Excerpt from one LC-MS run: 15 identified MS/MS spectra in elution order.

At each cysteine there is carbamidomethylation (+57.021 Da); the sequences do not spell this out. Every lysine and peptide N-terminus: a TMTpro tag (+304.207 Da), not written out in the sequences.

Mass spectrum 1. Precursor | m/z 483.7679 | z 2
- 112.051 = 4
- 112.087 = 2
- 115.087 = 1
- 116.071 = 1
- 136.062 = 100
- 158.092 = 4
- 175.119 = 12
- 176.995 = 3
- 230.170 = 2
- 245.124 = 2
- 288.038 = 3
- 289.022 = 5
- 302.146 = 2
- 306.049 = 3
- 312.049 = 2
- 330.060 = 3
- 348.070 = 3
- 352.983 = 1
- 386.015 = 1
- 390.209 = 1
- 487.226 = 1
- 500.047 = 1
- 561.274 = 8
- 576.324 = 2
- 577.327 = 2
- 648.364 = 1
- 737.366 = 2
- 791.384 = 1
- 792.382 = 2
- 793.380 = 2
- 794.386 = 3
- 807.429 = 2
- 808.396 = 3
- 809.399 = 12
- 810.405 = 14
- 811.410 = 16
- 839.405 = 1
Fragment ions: 175.12 (y1) | 390.21 (y4) | 561.27 (y6) | 577.33 (b3) | 648.36 (b4) | 158.09 (y1-NH3) | 245.12 (y2-NH3) | 302.15 (y3-NH3) | 487.23 (y5-NH3) | 112.09 (R-NH3 immonium)
Best hit: TGNAGSR
Estimated probability: 90%

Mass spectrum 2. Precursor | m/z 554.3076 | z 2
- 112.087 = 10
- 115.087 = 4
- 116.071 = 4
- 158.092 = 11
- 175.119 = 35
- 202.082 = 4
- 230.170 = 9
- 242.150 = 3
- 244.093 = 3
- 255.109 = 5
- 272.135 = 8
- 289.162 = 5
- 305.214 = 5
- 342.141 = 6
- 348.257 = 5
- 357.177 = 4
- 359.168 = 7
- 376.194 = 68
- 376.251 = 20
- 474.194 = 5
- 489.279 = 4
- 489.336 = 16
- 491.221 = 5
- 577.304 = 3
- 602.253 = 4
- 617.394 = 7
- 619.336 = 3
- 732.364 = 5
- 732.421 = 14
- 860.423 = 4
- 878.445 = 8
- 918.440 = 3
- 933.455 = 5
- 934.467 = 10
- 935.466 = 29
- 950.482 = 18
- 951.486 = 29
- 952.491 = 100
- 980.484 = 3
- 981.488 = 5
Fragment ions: 175.12 (y1) | 289.16 (y2) | 376.19 (y3) | 491.22 (y4) | 732.36 (y6) | 376.25 (b1) | 489.34 (b2) | 617.39 (b3) | 732.42 (b4) | 158.09 (y1-NH3) | 272.14 (y2-NH3) | 359.17 (y3-NH3) | 474.19 (y4-NH3) | 602.25 (y5-NH3) | 348.26 (a1) | 202.08 (internal SN) | 242.15 (internal LQ) | 244.09 (internal QD) | 357.18 (internal LQD) | 112.09 (R-NH3 immonium) | 305.21 (whole tag)
Best hit: ALQDSNR
Estimated probability: 99%

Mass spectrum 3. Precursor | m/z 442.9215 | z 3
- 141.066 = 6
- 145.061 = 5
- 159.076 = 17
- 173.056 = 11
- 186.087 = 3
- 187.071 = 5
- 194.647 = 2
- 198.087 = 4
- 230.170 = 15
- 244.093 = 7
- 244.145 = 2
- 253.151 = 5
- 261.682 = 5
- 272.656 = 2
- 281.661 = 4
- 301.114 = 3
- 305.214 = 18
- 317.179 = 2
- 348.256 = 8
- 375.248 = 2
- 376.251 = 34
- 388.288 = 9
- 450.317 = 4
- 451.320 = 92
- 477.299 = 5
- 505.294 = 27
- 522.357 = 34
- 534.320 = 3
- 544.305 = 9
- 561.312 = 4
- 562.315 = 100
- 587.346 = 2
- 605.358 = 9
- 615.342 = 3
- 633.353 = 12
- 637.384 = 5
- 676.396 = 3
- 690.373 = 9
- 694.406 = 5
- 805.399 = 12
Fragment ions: 451.32 (y1) | 522.36 (y2) | 261.68 (y2++) | 637.38 (y3) | 694.41 (y4) | 376.25 (b1) | 505.29 (b2) | 562.32 (b3) | 633.35 (b4) | 690.37 (b5) | 805.40 (b6) | 676.40 (y4-H2O) | 544.31 (b3-H2O) | 615.34 (b4-H2O) | 348.26 (a1) | 477.30 (a2) | 534.32 (a3) | 605.36 (a4) | 145.06 (internal GD-CO) | 159.08 (internal EG-CO) | 173.06 (internal GD) | 186.09 (internal GAG) | 187.07 (internal EG) | 244.09 (internal AGD) | 301.11 (internal GAGD) | 305.21 (whole tag)
Best hit: AEGAGDAK
Estimated probability: 99%

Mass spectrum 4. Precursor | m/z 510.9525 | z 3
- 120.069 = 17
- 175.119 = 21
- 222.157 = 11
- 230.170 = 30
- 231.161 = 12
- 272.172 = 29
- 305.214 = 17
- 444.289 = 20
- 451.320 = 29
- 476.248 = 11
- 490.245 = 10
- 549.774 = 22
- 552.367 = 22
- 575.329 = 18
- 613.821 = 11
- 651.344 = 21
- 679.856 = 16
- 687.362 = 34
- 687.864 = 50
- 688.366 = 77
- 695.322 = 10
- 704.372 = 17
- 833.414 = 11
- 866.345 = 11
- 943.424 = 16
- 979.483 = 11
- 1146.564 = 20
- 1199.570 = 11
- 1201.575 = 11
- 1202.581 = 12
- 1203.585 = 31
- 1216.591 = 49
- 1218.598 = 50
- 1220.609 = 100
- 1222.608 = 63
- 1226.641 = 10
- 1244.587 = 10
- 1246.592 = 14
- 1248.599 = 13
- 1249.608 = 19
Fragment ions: 451.32 (y1) | 552.37 (y2) | 231.16 (b1++) | 979.48 (b5) | 490.25 (b5++) | 575.33 (b2-NH3) | 704.37 (b3-NH3) | 833.41 (b4-NH3) | 305.21 (whole tag)
Best hit: RMEEETK
Estimated probability: 90%

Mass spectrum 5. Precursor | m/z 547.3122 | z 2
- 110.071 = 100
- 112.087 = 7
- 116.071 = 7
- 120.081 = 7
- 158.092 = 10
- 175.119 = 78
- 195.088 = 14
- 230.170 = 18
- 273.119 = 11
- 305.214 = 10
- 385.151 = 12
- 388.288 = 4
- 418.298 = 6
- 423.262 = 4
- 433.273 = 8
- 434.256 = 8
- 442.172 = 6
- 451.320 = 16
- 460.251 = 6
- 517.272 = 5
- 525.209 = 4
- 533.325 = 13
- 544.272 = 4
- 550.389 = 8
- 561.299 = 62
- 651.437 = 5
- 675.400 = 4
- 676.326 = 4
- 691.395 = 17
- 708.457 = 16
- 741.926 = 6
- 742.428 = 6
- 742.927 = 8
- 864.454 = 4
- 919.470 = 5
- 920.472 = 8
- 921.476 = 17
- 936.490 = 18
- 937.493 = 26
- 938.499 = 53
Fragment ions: 175.12 (y1) | 460.25 (y4) | 561.30 (y5) | 676.33 (y6) | 418.30 (b1) | 533.33 (b2) | 691.40 (b4) | 158.09 (y1-NH3) | 273.12 (y2-NH3) | 544.27 (y5-NH3) | 112.09 (R-NH3 immonium) | 305.21 (whole tag)
Best hit: LDTGIDR
Estimated probability: 99%

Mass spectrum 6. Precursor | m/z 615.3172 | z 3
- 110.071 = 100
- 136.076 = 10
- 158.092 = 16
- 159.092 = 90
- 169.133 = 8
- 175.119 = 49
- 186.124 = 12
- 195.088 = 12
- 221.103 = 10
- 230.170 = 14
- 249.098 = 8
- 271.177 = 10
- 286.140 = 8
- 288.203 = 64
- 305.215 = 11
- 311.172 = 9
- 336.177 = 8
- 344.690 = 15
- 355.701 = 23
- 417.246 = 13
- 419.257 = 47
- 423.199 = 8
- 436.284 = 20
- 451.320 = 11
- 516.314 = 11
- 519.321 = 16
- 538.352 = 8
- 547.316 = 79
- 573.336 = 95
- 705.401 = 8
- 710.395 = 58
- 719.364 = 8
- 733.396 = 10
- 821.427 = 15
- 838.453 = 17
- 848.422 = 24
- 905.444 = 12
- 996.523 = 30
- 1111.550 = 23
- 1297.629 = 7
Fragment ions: 175.12 (y1) | 288.20 (y2) | 417.25 (y3) | 516.31 (y4) | 573.34 (y5) | 710.40 (y6) | 355.70 (y6++) | 838.45 (y7) | 996.52 (y9) | 1111.55 (y10) | 1297.63 (y11) | 419.26 (b1) | 547.32 (b2) | 733.40 (b3) | 848.42 (b4) | 905.44 (b5) | 158.09 (y1-NH3) | 271.18 (y2-NH3) | 821.43 (y7-NH3) | 519.32 (a2) | 705.40 (a3) | 195.09 (internal HG) | 286.14 (internal GVE) | 423.20 (internal HGVE) | 110.07 (H immonium) | 159.09 (W immonium) | 305.22 (whole tag)
Best hit: NQWDGTQHGVELR
Estimated probability: 99%

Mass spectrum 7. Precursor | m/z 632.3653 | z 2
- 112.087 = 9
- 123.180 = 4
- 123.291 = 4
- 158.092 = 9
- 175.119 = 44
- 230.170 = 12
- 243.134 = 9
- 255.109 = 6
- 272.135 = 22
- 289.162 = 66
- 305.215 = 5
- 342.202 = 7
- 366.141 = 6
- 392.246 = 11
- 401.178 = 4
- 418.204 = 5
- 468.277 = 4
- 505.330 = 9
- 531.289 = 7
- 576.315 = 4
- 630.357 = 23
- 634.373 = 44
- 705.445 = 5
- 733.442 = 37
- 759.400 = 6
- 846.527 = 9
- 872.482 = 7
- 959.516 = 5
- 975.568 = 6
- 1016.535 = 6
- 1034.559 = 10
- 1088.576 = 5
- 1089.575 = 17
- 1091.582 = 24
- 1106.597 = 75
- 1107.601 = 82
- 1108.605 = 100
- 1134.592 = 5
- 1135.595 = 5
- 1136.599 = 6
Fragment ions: 175.12 (y1) | 289.16 (y2) | 418.20 (y3) | 531.29 (y4) | 630.36 (y5) | 759.40 (y6) | 872.48 (y7) | 392.25 (b1) | 505.33 (b2) | 634.37 (b3) | 733.44 (b4) | 846.53 (b5) | 975.57 (b6) | 158.09 (y1-NH3) | 272.14 (y2-NH3) | 401.18 (y3-NH3) | 705.45 (a4) | 243.13 (internal IE) | 342.20 (internal IEV) | 112.09 (R-NH3 immonium) | 305.22 (whole tag)
Best hit: SIEVIENR
Estimated probability: 99%

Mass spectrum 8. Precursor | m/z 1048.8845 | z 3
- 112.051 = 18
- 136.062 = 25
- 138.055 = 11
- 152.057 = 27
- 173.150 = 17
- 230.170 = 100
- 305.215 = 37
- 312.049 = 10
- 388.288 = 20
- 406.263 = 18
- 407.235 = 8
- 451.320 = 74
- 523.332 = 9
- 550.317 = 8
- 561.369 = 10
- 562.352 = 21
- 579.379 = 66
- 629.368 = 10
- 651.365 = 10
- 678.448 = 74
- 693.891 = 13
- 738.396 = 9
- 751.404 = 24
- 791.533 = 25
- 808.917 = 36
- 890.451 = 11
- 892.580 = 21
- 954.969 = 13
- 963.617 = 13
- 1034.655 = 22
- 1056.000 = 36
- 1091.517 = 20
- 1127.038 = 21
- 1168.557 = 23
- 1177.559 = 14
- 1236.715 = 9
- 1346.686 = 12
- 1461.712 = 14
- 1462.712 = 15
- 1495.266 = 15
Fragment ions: 451.32 (y1) | 579.38 (y2) | 678.45 (y3) | 791.53 (y4) | 892.58 (y5) | 963.62 (y6) | 1034.66 (y7) | 1236.72 (y9) | 406.26 (b1) | 550.32 (b3) | 651.37 (b4) | 738.40 (b5) | 629.37 (b7++) | 693.89 (b8++) | 751.40 (b9++) | 808.92 (b10++) | 890.45 (b11++) | 954.97 (b12++) | 1056.00 (b14++) | 1091.52 (b15++) | 1127.04 (b16++) | 1177.56 (b17++) | 561.37 (y2-H2O) | 562.35 (y2-NH3) | 1168.56 (b17-H2O++) | 305.22 (whole tag)
Best hit: TGSTSSKEDDYESDAATIVQK
Estimated probability: 99%

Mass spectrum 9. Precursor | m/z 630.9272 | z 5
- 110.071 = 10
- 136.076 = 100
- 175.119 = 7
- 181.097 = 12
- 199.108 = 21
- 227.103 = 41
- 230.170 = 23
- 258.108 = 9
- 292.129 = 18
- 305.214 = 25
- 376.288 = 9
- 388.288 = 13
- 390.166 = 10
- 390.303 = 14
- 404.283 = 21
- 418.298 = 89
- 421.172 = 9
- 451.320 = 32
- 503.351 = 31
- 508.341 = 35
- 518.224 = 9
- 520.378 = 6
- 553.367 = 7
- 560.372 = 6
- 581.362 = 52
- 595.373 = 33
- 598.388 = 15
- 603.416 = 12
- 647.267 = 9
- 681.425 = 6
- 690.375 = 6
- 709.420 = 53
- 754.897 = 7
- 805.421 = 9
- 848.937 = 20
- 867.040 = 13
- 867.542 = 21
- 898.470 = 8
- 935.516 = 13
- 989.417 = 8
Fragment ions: 451.32 (y1) | 508.34 (y2) | 595.37 (y3) | 690.38 (y9++) | 754.90 (y10++) | 805.42 (y11++) | 848.94 (y12++) | 898.47 (y13++) | 418.30 (b1) | 581.36 (b2) | 709.42 (b3) | 935.52 (b5) | 390.30 (a1) | 553.37 (a2) | 681.43 (a3) | 199.11 (internal PE-CO) | 227.10 (internal PE) | 258.11 (internal QE) | 292.13 (internal YQ) | 390.17 (internal PEY) | 421.17 (internal EYQ) | 518.22 (internal YQPE) | 647.27 (internal PEYQE) | 136.08 (Y immonium) | 305.21 (whole tag)
Best hit: LYQPEYQEVSTEEQREEISGK
Estimated probability: 99%

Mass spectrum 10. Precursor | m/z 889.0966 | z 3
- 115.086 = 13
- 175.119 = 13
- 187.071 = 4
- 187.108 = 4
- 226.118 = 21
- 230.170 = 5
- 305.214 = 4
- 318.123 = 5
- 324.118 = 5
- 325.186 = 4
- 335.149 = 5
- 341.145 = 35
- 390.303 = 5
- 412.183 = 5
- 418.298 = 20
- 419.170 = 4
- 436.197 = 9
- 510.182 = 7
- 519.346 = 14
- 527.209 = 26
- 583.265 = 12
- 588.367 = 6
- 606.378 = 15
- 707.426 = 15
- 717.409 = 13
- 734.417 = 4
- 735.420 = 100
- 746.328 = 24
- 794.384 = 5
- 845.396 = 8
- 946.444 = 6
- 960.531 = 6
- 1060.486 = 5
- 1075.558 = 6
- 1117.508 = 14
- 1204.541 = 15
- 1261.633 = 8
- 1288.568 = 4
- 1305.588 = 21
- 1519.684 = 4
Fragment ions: 175.12 (y1) | 335.15 (y2) | 436.20 (y3) | 583.27 (y4) | 746.33 (y5) | 845.40 (y6) | 946.44 (y7) | 1060.49 (y8) | 1117.51 (y9) | 1204.54 (y10) | 1305.59 (y11) | 1519.68 (y13) | 418.30 (b1) | 519.35 (b2) | 606.38 (b3) | 735.42 (b4) | 960.53 (b6) | 1075.56 (b7) | 1261.63 (b9) | 318.12 (y2-NH3) | 419.17 (y3-NH3) | 1288.57 (y11-NH3) | 588.37 (b3-H2O) | 717.41 (b4-H2O) | 390.30 (a1) | 707.43 (a4) | 187.07 (internal DA) | 226.12 (internal PQ) | 341.15 (internal PQD) | 412.18 (internal PQDA) | 527.21 (internal PQDAD) | 305.21 (whole tag)
Best hit: ITSEPQDADVTSGNTVYFTCR
Estimated probability: 99%

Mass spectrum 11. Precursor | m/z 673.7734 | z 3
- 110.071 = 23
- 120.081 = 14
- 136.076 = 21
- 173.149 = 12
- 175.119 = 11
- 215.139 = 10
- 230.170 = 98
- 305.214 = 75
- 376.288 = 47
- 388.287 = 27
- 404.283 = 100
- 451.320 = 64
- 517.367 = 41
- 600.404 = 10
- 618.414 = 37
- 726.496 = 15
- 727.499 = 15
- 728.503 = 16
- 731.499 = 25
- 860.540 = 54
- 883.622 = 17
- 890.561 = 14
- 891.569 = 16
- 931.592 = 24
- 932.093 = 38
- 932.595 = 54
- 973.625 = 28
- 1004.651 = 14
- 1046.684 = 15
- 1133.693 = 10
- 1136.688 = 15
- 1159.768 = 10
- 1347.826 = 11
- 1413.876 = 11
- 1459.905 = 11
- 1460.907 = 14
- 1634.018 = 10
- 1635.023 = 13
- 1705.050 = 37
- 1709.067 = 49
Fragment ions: 451.32 (y1) | 883.62 (y2) | 1046.68 (y3) | 1159.77 (y4) | 404.28 (b1) | 517.37 (b2) | 618.41 (b3) | 731.50 (b4) | 860.54 (b5) | 973.63 (b6) | 1136.69 (b7) | 600.40 (b3-H2O) | 376.29 (a1) | 215.14 (internal LT) | 136.08 (Y immonium) | 305.21 (whole tag)
Best hit: VLTLELYKK
Estimated probability: 99%

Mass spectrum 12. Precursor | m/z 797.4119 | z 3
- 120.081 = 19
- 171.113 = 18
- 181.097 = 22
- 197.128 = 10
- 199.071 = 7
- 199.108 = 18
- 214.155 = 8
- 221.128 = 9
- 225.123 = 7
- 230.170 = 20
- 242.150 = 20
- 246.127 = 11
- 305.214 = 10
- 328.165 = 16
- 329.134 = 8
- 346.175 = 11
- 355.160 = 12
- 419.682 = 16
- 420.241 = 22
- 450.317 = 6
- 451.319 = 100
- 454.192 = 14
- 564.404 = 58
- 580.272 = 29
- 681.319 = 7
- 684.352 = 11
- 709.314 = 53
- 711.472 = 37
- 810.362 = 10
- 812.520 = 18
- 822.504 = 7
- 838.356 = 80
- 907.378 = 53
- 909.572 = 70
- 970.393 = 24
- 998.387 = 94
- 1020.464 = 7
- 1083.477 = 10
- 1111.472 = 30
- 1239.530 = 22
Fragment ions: 451.32 (y1) | 564.40 (y2) | 711.47 (y3) | 812.52 (y4) | 909.57 (y5) | 420.24 (b1) | 580.27 (b2) | 709.31 (b3) | 838.36 (b4) | 998.39 (b5) | 1111.47 (b6) | 1239.53 (b7) | 681.32 (a3) | 810.36 (a4) | 970.39 (a5) | 1083.48 (a6) | 171.11 (internal PT-CO) | 181.10 (internal PT-H2O) | 199.11 (internal PT) | 214.16 (internal IQ-CO) | 242.15 (internal IQ) | 328.17 (internal PTF-H2O) | 346.18 (internal PTF) | 120.08 (F immonium) | 305.21 (whole tag)
Best hit: DCEECIQLEPTFIK
Estimated probability: 99%

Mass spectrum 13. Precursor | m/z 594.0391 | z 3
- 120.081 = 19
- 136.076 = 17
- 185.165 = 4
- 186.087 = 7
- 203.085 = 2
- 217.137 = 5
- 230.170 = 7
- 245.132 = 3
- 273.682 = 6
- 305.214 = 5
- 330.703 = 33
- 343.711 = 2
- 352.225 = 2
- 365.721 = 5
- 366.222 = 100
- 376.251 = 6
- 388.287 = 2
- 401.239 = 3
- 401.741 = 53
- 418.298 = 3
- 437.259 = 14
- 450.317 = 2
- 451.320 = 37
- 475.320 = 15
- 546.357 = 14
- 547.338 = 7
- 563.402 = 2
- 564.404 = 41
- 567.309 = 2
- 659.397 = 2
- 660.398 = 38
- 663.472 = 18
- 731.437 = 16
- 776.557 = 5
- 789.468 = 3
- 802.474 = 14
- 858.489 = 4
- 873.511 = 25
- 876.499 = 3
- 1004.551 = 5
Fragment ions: 451.32 (y1) | 564.40 (y2) | 663.47 (y3) | 776.56 (y4) | 376.25 (b1) | 475.32 (b2) | 546.36 (b3) | 660.40 (b4) | 731.44 (b5) | 802.47 (b6) | 873.51 (b7) | 1004.55 (b8) | 186.09 (internal AN) | 203.09 (internal AM) | 217.14 (internal ML-CO) | 245.13 (internal ML) | 305.21 (whole tag)
Best hit: AVANAAAMLVLK
Estimated probability: 99%

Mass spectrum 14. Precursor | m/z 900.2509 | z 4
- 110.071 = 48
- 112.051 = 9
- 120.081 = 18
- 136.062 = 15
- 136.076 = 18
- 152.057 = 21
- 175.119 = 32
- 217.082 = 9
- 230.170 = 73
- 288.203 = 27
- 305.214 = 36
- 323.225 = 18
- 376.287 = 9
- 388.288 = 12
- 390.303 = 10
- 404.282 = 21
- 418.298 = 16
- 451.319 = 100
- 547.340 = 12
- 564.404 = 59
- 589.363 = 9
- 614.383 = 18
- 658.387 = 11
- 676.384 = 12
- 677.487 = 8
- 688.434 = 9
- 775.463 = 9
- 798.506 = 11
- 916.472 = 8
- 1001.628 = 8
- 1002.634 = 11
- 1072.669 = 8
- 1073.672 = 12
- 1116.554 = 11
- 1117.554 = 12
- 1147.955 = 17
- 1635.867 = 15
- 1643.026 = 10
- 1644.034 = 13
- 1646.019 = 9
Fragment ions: 175.12 (y1) | 288.20 (y2) | 658.39 (y5) | 916.47 (y7) | 1116.55 (y9) | 418.30 (b1) | 547.34 (b2) | 676.38 (b3) | 390.30 (a1) | 305.21 (whole tag) | 1117.55 (y9 13C)
Best hit: IEELEETNKNLQKAEEELQELR
Estimated probability: 90%
Looks chimeric with: VANVSLLALYK (2+), giving 451.32 (y1) | 589.36 (b3) | 614.38 (y2) | 688.43 (b4) | 775.46 (b5) | 798.51 (y4) | 1001.63 (b7) | 1072.67 (b8)

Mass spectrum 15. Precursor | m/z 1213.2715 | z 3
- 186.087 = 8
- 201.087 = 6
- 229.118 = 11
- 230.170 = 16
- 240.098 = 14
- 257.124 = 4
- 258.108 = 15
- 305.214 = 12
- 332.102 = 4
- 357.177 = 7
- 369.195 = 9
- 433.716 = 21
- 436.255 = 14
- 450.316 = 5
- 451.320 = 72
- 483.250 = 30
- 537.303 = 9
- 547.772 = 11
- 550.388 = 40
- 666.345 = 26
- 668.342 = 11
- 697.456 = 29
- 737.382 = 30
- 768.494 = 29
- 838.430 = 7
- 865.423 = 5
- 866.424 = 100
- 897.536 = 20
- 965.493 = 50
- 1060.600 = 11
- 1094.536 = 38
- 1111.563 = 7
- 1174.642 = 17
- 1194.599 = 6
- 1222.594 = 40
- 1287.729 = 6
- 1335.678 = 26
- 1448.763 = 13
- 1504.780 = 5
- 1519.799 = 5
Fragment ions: 451.32 (y1) | 550.39 (y2) | 697.46 (y3) | 768.49 (y4) | 897.54 (y5) | 1060.60 (y6) | 1174.64 (y7) | 1287.73 (y8) | 1504.78 (y10) | 436.26 (b1) | 537.30 (b2) | 666.35 (b3) | 737.38 (b4) | 866.42 (b5) | 965.49 (b6) | 1094.54 (b7) | 1222.59 (b8) | 1335.68 (b9) | 1448.76 (b10) | 1519.80 (b11) | 838.43 (a5) | 1194.60 (a8) | 186.09 (internal GQ) | 201.09 (internal EA) | 229.12 (internal EV) | 240.10 (internal EQ-H2O) | 257.12 (internal AGQ) | 258.11 (internal EQ) | 332.10 (internal NGC) | 357.18 (internal VEQ) | 305.21 (whole tag)
Best hit: MTEAEVEQLLAGQEDANGCINYEAFVK
Estimated probability: 99%

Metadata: The biological material was derived from Homo sapiens. For digestion, trypsin was used. Run on Orbitrap Exploris 480, fragmented with HCD.